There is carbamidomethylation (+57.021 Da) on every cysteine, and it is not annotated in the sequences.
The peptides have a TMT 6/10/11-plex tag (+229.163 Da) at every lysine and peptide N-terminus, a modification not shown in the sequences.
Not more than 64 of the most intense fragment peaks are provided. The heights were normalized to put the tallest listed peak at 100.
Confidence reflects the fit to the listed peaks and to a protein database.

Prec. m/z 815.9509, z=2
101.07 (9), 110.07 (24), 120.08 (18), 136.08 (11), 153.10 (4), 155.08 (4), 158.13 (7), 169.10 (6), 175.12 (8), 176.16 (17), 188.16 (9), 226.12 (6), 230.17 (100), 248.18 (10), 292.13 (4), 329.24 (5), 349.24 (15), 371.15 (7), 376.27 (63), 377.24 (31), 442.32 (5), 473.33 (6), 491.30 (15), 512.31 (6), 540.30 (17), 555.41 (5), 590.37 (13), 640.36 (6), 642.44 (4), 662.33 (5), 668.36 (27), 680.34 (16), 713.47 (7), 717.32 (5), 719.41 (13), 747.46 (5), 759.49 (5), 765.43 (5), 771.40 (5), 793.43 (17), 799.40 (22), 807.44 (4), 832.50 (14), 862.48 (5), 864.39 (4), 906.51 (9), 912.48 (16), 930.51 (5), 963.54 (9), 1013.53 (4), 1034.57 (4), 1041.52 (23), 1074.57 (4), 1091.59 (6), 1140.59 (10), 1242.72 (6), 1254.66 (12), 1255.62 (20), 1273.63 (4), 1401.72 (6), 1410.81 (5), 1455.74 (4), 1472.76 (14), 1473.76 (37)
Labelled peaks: {"y1 +K": 376.27, "y2 +D": 491.30, "y3 +V": 590.37, "y4 +E": 719.41, "y5 +L": 832.50, "y6 +M": 963.54, "y7 +Q": 1091.59, "y8 +Y": 1254.66, "b1 +F": 377.24, "b2 +Y": 540.30, "b3 +Q": 668.36, "b4 +M": 799.40, "b5 +L": 912.48, "b6 +E": 1041.52, "b7 +V": 1140.59, "b8 +D": 1255.62, "y7-NH3": 1074.57, "a1": 349.24, "a2": 512.31, "a3": 640.36, "a4": 771.40, "a6": 1013.53, "precursor-NH3++": 807.44, "internal YQ": 292.13, "imm(Q)": 101.07, "imm(F)": 120.08, "imm(Y)": 136.08, "intact tag": 230.17}
Putative IDs:
- FYQMLEVDK - firm
Error: +1.9 ppm
Bonds covered: 8 of 8
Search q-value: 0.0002
Protein: Replication protein A subunit (NEMVEDRAFT_v1g171280, A7SJL0)
Taxon: Nematostella vectensis
Measured neutral mass: 1629.887 Da
Residues the ladder does not order: none

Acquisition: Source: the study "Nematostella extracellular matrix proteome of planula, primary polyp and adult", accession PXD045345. The origin of the sample is Nematostella vectensis. The sample: material: decellularized mesoglea (extracellular matrix). Cleaved with trypsin. Source instrument: Q Exactive.